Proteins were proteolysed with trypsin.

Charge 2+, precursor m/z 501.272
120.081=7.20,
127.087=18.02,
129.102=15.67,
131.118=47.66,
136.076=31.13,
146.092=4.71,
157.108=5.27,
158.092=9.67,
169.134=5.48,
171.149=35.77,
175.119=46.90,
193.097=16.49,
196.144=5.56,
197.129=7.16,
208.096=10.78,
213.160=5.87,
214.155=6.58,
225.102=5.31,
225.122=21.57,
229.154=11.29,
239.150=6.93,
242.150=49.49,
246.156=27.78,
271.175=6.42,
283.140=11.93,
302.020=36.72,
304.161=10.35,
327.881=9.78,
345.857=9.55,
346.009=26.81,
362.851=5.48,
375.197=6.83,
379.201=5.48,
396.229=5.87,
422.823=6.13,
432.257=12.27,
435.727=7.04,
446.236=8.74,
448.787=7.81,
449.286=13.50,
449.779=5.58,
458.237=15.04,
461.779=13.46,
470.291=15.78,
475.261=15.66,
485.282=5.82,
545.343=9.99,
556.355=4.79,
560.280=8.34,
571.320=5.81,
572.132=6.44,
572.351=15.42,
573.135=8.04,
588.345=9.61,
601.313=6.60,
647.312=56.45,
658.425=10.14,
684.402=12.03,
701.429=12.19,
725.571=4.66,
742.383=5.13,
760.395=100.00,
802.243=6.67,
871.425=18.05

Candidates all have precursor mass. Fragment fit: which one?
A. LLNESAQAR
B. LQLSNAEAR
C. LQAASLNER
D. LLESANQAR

B: LQLSNAEAR. Counting the matched b and y ions gives 2 for A, 8 for B, 4 for C and 2 for D.

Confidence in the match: 99%
Annotated peaks: 175.12 [y1] | 246.16 [y2] | 375.20 [y3] | 446.24 [y4] | 560.28 [y5] | 647.31 [y6] | 760.40 [y7] | 242.15 [b2] | 157.11 [y1-H2O] | 158.09 [y1-NH3] | 742.38 [y7-H2O] | 871.43 [y8-NH3] | 435.73 [y8-H2O^2+] | 225.12 [b2-NH3] | 214.16 [a2]